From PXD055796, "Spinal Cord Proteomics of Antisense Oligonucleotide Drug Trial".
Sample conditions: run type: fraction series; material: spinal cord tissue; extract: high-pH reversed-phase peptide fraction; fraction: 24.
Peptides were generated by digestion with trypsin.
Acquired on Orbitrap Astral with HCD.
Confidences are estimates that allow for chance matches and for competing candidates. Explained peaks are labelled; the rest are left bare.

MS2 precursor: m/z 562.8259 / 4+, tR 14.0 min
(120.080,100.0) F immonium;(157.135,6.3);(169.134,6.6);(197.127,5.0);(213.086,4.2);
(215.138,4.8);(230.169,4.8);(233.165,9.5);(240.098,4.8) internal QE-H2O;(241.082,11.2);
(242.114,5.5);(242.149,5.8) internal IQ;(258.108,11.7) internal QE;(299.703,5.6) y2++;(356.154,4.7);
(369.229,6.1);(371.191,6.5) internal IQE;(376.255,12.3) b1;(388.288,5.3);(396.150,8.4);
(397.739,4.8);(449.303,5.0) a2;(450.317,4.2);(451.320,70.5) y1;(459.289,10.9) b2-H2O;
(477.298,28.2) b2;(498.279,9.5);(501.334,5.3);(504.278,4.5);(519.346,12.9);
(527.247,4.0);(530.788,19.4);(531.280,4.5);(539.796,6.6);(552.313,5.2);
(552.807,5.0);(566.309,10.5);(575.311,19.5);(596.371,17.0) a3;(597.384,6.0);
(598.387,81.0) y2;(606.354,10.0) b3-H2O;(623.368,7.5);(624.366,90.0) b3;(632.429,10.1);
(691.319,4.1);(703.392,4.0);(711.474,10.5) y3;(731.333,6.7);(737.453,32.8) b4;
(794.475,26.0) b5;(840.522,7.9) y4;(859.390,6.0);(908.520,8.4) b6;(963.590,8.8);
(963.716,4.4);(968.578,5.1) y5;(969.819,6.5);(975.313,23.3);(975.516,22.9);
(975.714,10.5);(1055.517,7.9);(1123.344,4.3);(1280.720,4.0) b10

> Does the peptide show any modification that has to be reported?
Yes, the following: a TMTpro tag on the N-terminus and a TMTpro tag on K15.

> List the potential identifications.
[TMTpro]-ATFIGNSTAIQELFK[TMTpro] (very high)

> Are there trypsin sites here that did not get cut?
No.